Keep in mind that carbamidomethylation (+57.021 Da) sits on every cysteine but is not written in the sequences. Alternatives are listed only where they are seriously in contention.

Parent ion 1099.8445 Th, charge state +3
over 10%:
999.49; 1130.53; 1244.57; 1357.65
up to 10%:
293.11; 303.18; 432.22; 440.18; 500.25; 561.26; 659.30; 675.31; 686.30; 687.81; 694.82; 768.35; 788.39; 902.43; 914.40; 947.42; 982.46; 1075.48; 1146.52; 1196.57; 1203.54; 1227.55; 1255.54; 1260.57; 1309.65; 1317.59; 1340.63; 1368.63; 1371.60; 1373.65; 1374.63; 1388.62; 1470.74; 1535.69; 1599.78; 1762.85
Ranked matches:
1. ADNNFNK[Methyl]EQQNAFYEILNMPNLNEEQR [weak]
2. ADNNFNKE[Methyl]QQNAFYEILNMPNLNEEQR [very weak]
3. AD[Methyl]NNFNKEQQNAFYEILNMPNLNEEQR [very weak]
Precursor neutral mass: 3296.512 Da
Fragment matches for the leading candidate: y2 303.18, y3 432.22, y4 561.26, y5 675.31, y6 788.39, y7 902.43, y8 999.49, y8++ 500.25, y9 1130.53, y10 1244.57, y11 1357.65, y12 1470.74, y13 1599.78, y14 1762.85, b8 947.42, b9 1075.48, b10 1203.54, b11 1317.59, b11++ 659.30, b12 1388.62, b12++ 694.82, b13 1535.69, b13++ 768.35, b15++ 914.40, y8-NH3 982.46, y10-NH3 1227.55, y11-NH3 1340.63, b12-NH3 1371.60, b12-NH3++ 686.30, int YE 293.11, int FYE 440.18

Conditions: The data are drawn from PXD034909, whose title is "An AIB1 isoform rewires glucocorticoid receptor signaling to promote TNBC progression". The sample under study is from Homo sapiens. Sample conditions: strain: HEK-293T; material: cells; genotype: transient overexpression of murine AIB1 exon 5 skipped isoform (AIB1∆5); time: 24 h after transfection; treatment: pull-down with anti-AIB1 antibody; extract: AIB1 immunoprecipitate. Digestion of the proteins employed trypsin. Which instrument and fragmentation? Orbitrap Fusion Lumos and HCD.